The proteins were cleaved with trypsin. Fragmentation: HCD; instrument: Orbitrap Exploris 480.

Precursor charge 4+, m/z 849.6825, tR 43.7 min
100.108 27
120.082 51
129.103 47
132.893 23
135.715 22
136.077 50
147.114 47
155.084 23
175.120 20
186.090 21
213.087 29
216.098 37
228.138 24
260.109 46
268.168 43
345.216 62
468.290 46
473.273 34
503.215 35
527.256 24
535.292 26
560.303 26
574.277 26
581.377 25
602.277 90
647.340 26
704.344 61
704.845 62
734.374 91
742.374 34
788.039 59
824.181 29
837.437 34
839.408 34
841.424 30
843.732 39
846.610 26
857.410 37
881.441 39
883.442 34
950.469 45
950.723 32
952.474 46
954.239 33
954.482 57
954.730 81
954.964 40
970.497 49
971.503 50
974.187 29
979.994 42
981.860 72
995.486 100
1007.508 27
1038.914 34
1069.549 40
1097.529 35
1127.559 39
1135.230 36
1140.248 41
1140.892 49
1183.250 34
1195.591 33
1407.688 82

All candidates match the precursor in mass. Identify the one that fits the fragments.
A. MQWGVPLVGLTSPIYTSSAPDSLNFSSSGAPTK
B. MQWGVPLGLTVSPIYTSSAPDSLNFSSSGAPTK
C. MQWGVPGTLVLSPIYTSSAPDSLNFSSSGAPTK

Option C. Count of matched b and y ions: 14 for A, 14 for B and 17 for C.

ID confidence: firm, 99%
Annotation: 147.114 is y1 +K | 345.216 is y3 +PT | 473.273 is y5 +GA | 560.303 is y6 +S | 647.340 is y7 +S | 734.374 is y8 +S | 881.441 is y9 +F | 995.486 is y10 +N | 1195.591 is y12 +SL | 1407.688 is y14 +PD | 704.344 is y14²⁺ | 260.109 is b2 +MQ | 503.215 is b4 +WG | 602.277 is b5 +V | 857.410 is b8 +PGT | 970.497 is b9 +L | 1069.549 is b10 +V | 129.103 is y1-H2O | 228.138 is y5-H2O²⁺ | 839.408 is b8-H2O | 952.474 is b9-H2O | 155.084 is internal-PG | 213.087 is internal-PD | 216.098 is internal-SGA | 120.082 is imm F | 136.077 is imm Y | 704.845 is y14²⁺ M+1 | 971.503 is b9 M+1